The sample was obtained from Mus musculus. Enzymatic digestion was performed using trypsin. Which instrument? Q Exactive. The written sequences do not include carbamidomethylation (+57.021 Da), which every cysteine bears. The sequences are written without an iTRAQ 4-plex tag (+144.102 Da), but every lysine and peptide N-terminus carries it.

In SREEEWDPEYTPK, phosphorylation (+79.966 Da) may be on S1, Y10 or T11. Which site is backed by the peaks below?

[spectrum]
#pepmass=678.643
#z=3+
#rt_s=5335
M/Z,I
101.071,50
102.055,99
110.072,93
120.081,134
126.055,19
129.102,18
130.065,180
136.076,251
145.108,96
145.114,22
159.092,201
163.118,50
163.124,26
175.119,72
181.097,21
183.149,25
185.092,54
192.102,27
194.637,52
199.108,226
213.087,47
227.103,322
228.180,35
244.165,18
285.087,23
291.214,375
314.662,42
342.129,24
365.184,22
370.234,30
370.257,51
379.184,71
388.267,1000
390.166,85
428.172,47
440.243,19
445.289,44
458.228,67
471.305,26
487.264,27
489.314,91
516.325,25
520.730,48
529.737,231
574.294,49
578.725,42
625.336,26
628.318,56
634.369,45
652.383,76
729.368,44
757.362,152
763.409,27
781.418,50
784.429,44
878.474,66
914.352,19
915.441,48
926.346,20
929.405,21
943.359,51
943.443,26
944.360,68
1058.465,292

Putting the modification on S1 matches y4 at 652.383, y5 at 781.418 and y6 at 878.474; putting it on Y10 does not. S1, not T11, is consistent with y3 at 489.314, y4 at 652.383 and y6 at 878.474. S[+79.9663]REEEWDPEYTPK, modified at S1.

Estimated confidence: near certain
Assignments: 102.055 Imm-E, 136.076 Imm-Y, 145.108 tag ion, 159.092 Imm-W, 181.097 TP-H2O internal, 185.092 DP-CO internal, 194.637 y2++, 199.108 TP internal, 213.087 DP internal, 227.103 PE internal, 291.214 y1, 314.662 b4-H3PO4++, 342.129 DPE internal, 370.234 b2-H3PO4, 370.257 y2-H2O, 379.184 b5-H3PO4++, 388.267 y2, 390.166 PEY internal, 428.172 b5++, 471.305 y3-H2O, 489.314 y3, 529.737 b7-H3PO4++, 578.725 b7++, 628.318 b4-H3PO4, 634.369 y4-H2O, 652.383 y4, 757.362 b5-H3PO4, 763.409 y5-H2O, 781.418 y5, 878.474 y6, 943.443 b6-H3PO4, 1058.465 b7-H3PO4